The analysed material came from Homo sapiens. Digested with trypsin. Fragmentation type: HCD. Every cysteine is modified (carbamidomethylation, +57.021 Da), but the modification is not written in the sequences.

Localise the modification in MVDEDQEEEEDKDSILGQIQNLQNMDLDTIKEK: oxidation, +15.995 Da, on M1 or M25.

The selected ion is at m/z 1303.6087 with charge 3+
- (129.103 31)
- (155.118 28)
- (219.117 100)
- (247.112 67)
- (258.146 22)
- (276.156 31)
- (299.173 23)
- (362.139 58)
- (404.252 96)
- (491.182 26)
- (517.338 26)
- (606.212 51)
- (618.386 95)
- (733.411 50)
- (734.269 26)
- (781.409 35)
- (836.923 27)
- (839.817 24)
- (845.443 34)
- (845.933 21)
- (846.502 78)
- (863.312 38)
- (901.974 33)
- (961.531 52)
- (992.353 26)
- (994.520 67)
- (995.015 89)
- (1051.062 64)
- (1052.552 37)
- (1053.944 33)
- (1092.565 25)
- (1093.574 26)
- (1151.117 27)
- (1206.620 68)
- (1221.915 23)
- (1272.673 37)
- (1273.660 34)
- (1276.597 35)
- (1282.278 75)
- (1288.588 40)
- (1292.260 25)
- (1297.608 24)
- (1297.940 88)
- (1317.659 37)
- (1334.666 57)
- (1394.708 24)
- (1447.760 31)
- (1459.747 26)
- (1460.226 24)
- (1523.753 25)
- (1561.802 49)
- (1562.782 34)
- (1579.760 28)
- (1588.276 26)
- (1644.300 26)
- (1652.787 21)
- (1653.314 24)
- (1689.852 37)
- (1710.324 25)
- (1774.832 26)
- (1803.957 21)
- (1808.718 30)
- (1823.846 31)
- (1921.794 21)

The fragment evidence, b2 at 247.112, y17 2+ at 994.520 and y10 at 1206.620, agrees with M1 but not with M25. M1 is the modified position, so the peptide reads M[Oxidation]VDEDQEEEEDKDSILGQIQNLQNMDLDTIKEK.

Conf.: confident, 99%
Matched peaks: 129.10: y1-H2O, 219.12: a2, 247.11: b2, 258.15: y2-H2O, 276.16: y2, 299.17: int. LGQ, 362.14: b3, 404.25: y3, 491.18: b4, 517.34: y4, 606.21: b5, 618.39: y5, 733.41: y6, 734.27: b6, 781.41: y13 2+, 836.92: y14-NH3 2+, 845.44: y14 2+, 846.50: y7, 863.31: b7, 901.97: y15 2+, 961.53: y8, 992.35: b8, 994.52: y17 2+, 995.02: y17 2+ iso1, 1051.06: y18 2+, 1053.94: b18 2+, 1092.57: y9, 1093.57: y9 iso1, 1151.12: y20 2+, 1206.62: y10, 1272.67: y22 2+, 1282.28: precursor-CH4SO 3+, 1297.61: precursor-H2O 3+, 1297.94: precursor-NH3 3+, 1317.66: y11-NH3, 1334.67: y11, 1394.71: y24 2+, 1447.76: y12, 1523.75: y26 2+, 1561.80: y13, 1579.76: y27-NH3 2+, 1588.28: y27 2+, 1689.85: y14, 1808.72: b15, 1921.79: b16